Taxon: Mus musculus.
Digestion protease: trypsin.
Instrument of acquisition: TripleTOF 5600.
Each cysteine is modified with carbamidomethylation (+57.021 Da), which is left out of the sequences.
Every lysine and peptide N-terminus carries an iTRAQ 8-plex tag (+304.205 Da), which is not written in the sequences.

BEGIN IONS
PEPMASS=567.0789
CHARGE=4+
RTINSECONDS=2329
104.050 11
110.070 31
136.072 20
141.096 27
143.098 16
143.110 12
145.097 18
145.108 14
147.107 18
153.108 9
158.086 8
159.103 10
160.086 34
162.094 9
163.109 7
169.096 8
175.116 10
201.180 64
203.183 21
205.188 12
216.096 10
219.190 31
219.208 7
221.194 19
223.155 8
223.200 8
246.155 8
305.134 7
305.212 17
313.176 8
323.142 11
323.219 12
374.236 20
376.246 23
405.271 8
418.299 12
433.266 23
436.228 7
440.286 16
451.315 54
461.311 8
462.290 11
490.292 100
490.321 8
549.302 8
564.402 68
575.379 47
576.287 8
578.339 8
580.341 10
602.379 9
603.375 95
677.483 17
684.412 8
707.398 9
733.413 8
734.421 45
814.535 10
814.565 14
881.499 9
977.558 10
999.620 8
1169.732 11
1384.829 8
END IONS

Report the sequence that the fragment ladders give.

Neutral precursor mass: 2264.286 Da, from m/z 567.0789 at charge 4+.

Here is the y series, read from the C-terminus and starting from water plus a proton (19.018):
y1 451.315: +432.297 = K(+304.21)
y2 564.402: +113.087 = L/I
y3 677.483: +113.081 = L/I
y4 814.535: +137.052 = H
y6 999.620: +185.085 = a gap that fits A + N, or G + Q (order open)
y8 1169.732: +170.112 = a gap that fits A + V, or G + L/I (order open)
y10 1384.829: +215.097 = a gap that fits N + T, or Q + S (order open)
Delta (MH+ - last y): 880.46 = a gap, left open

Reading the b ions from the N-terminus, with a proton (1.007) as the start:
b1 376.246: +375.239 = A with the terminal +304.21
b2 433.266: +57.020 = G
b3 490.292: +57.026 = G
b4 603.375: +113.083 = L/I
b5 734.421: +131.046 = M
b6 881.499: +147.078 = F

Together the steps give AGGLMF[215.097][170.112][185.085]HLLK, with each open stretch written as its mass. Any L could be I.

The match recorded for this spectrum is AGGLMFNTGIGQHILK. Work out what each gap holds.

215.097 = NT (calculated 215.091)
170.112 = GI (calculated 170.106)
185.085 = GQ (calculated 185.080)
Total: 2264.292 Da calculated, 2264.286 Da from the precursor.

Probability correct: 99%
Ions assigned: y_1 (451.315) | y_2 (564.402) | y_3 (677.483) | y_4 (814.535) | y_6 (999.620) | y_8 (1169.732) | y_10 (1384.829) | b_1 (376.246) | b_2 (433.266) | b_3 (490.292) | b_4 (603.375) | b_5 (734.421) | b_6 (881.499) | y_10-NH3++ (684.412) | a_2 (405.271) | a_3 (462.290) | a_4 (575.379) | internal NT (216.096) | internal IGQH (436.228) | Imm-M (104.050) | Imm-H (110.070) | whole tag (305.212)